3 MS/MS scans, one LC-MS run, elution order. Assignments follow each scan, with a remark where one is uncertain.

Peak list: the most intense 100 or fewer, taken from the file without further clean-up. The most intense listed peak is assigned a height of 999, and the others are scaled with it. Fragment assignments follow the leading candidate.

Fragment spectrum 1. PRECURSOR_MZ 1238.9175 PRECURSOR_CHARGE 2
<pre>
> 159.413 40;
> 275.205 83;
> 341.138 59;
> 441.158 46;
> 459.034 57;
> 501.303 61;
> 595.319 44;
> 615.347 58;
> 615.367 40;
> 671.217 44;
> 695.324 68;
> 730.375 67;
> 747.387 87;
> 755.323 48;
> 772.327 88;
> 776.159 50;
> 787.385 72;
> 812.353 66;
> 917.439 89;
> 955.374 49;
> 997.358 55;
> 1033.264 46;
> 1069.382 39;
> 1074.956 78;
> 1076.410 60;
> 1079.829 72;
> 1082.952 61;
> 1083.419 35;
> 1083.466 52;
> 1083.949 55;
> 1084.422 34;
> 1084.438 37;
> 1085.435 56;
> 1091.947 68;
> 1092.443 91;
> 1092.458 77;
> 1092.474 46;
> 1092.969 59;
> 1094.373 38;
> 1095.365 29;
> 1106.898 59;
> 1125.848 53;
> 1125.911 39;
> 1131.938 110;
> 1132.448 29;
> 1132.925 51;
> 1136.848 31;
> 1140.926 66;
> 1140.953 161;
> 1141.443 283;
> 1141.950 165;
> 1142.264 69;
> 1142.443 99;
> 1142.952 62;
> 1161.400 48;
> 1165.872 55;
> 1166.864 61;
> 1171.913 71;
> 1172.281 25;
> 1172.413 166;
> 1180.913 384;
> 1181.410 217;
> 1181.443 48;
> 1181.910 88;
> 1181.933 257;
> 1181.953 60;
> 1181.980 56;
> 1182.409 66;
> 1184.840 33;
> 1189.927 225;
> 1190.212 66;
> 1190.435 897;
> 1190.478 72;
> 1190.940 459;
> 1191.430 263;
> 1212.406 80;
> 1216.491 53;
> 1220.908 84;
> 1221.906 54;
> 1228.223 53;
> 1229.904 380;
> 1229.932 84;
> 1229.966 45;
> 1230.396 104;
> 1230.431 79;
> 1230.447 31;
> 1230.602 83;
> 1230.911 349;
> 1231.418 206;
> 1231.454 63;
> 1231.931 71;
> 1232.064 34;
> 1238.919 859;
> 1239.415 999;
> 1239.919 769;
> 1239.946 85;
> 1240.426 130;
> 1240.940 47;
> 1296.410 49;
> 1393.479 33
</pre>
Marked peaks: 275.205 (y2 +KK), 501.303 (y4 +PE), 615.347 (y5 +N), 730.375 (y6 +D), 787.385 (y7 +G), 1083.419 (y9 +S[Phospho]E), 1165.872 (b20(2+)), 1181.443 (y10-17), 755.323 (b7-98), 812.353 (b8-98), 1094.373 (b10-98), 1189.927 (prec-98(2+)), 1229.932 (prec-18(2+)), 1238.919 (prec(2+)), 1084.422 (y9+i), 1230.431 (prec-18(2+)+i), 1239.415 (prec(2+)+i), 1239.919 (prec(2+)+2i), 1240.426 (prec(2+)+3i)
First choice: ENQS[Phospho]EGKGS[Phospho]DSDS[Phospho]EGDNPEKK
Posterior probability: 20%
Runners-up: ENQS[Phospho]EGKGSDS[Phospho]DS[Phospho]EGDNPEKK (confidence 20%); ENQSEGKGS[Phospho]DS[Phospho]DS[Phospho]EGDNPEKK (confidence 20%); ENQS[Phospho]EGKGS[Phospho]DS[Phospho]DSEGDNPEKK (confidence 5%)

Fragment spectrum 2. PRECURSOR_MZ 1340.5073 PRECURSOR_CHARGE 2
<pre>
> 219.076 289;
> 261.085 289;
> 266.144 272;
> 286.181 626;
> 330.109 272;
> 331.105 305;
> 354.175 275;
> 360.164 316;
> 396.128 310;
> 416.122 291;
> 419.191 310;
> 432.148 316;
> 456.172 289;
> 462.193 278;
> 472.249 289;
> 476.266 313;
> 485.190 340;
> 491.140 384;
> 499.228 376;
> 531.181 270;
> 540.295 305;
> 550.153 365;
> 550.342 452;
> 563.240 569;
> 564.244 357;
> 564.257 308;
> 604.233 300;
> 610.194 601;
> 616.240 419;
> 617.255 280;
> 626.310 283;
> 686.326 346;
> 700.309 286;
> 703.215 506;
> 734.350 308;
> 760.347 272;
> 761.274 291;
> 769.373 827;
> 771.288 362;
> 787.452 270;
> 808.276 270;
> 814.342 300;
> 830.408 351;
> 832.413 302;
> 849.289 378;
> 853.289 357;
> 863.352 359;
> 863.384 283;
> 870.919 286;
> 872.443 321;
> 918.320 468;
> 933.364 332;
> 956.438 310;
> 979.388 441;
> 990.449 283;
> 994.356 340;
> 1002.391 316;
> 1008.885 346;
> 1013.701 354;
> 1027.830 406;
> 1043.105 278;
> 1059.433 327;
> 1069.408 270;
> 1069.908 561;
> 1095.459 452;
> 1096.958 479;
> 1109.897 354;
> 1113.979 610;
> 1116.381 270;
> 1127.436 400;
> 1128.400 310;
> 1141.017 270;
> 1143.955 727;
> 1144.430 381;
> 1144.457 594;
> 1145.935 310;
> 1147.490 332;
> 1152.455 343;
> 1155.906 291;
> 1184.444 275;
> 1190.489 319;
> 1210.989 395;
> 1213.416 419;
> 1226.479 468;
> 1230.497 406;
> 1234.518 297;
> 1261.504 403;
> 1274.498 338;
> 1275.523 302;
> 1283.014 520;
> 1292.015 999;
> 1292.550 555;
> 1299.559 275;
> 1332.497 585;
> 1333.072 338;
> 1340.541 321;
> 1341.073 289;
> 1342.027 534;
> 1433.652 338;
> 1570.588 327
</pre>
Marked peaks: 610.194 (y5), 853.289 (y7 +NE), 1109.897 (y19(2+)), 462.193 (b4), 563.240 (b5 +T), 830.408 (b8 +PGL), 1143.955 (b20(2+)), 491.140 (y4-18), 933.364 (y16-98(2+)), 1184.444 (y21-98(2+)), 564.244 (b5+i), 1144.457 (b20(2+)+i)
First choice: LTSC[Carbamidomethyl]TPGLEDEKEAS[Phospho]ENETDMED
Posterior probability: 65%

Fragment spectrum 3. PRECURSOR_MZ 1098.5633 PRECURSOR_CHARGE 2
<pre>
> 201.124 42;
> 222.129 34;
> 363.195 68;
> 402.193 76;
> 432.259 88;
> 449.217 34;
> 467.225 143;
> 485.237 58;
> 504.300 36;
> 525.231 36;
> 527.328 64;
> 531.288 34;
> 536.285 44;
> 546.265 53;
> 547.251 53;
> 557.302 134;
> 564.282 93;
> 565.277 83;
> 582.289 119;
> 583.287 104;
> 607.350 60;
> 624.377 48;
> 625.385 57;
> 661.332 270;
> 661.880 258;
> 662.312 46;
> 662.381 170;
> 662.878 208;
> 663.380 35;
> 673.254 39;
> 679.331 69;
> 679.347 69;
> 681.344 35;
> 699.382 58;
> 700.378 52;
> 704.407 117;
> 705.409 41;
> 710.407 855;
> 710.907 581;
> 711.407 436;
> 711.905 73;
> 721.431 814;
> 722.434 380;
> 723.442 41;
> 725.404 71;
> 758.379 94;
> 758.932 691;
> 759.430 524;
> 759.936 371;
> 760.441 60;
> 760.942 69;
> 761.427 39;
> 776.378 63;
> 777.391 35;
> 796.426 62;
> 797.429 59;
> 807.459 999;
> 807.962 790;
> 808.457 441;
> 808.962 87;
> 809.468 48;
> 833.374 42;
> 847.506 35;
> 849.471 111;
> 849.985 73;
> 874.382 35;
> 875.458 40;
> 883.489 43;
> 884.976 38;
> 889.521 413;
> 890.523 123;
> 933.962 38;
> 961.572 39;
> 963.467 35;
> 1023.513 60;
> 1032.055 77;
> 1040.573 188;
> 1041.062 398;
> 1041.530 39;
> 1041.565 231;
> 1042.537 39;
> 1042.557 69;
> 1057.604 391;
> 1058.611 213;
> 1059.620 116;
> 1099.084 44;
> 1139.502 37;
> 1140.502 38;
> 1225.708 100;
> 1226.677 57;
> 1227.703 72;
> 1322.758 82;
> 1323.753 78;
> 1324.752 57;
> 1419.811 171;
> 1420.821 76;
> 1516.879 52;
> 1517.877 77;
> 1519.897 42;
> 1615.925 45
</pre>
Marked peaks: 527.328 (y5), 624.377 (y6 +P), 721.431 (y7 +P), 889.521 (y9 +PA), 1057.604 (y11 +PA), 1225.708 (y13 +PA), 1322.758 (y14 +P), 661.880 (y14(2+)), 1419.811 (y15 +P), 710.407 (y15(2+)), 1516.879 (y16 +P), 758.932 (y16(2+)), 807.459 (y17(2+) +P), 201.124 (b2 +SL), 402.193 (b4 +NS), 874.382 (b8), 1139.502 (b11 +PPA), 607.350 (y6-17), 704.407 (y7-17), 1040.573 (y11-17), 485.237 (b5-98), 582.289 (b6-98), 679.347 (b7-98), 776.378 (b8-98), 1041.530 (b11-98), 531.288 (internal PPPAPA), 557.302 (internal PPPPPA), 662.381 (y14(2+)+i), 662.878 (y14(2+)+2i), 663.380 (y14(2+)+3i), 705.409 (y7-17+i), 710.907 (y15(2+)+i), 711.407 (y15(2+)+2i), 711.905 (y15(2+)+3i), 722.434 (y7+i), 723.442 (y7+2i), 759.430 (y16(2+)+i), 759.936 (y16(2+)+2i), 760.441 (y16(2+)+3i), 807.962 (y17(2+)+i), 808.457 (y17(2+)+2i), 808.962 (y17(2+)+3i), 890.523 (y9+i), 1042.537 (b11-98+i), 1058.611 (y11+i), 1059.620 (y11+2i), 1140.502 (b11+i), 1323.753 (y14+i), 1324.752 (y14+2i), 1420.821 (y15+i), 1517.877 (y16+i)
First choice: SLNST[Phospho]PPPPPAPAPAPPPALAR
Posterior probability: 85%
Runners-up: SLNS[Phospho]TPPPPPAPAPAPPPALAR (confidence 10%)

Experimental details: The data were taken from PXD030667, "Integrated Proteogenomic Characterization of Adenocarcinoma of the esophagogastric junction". Species sampled: Homo sapiens. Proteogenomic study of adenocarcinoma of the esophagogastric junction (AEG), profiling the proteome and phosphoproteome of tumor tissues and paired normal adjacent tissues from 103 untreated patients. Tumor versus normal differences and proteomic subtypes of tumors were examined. Enzyme used for proteolysis: trypsin. What were the spectra measured on? autoflex.